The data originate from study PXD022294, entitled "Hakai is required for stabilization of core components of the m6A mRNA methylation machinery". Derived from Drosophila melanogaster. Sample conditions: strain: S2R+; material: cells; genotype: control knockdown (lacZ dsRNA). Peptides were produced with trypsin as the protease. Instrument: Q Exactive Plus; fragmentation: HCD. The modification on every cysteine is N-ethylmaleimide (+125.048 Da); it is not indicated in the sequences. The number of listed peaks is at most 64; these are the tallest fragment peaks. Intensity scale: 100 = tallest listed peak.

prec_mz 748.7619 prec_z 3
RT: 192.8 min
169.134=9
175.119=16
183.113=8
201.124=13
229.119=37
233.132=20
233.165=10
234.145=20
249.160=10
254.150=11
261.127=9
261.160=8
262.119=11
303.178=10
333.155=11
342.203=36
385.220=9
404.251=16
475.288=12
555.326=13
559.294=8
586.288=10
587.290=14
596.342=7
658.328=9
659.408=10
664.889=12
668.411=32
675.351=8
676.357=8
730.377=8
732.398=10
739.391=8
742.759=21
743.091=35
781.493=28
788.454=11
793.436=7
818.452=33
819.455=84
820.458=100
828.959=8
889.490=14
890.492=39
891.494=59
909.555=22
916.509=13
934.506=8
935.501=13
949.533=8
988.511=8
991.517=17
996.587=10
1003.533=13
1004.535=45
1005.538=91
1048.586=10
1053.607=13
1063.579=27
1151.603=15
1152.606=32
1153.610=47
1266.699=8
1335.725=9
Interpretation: RLDVALLQSGKFQEALAGLSK
Confidence: 99%
Theoretical neutral mass: 2243.2638 Da
Mass error: +0.0 ppm
Intensity explained: 28%
Bond coverage: 16 of 20
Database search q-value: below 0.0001
Species: Drosophila melanogaster
Observed mass: 2243.264 Da
Peak labels:
- y2, 234.145
- b3, 385.220
- y4, 404.251
- y5, 475.288
- b5, 555.326
- y11++, 596.342
- y7, 659.408
- b12++, 664.889
- b6, 668.411
- y14++, 732.398
- precursor-H2O+++, 742.759
- precursor-NH3+++, 743.091
- b7, 781.493
- y8, 788.454
- b14++, 793.436
- b15++, 828.959
- b8, 909.555
- y9, 916.509
- b18++, 949.533
- b9, 996.587
- b10, 1053.607
- y10, 1063.579
- y13, 1335.725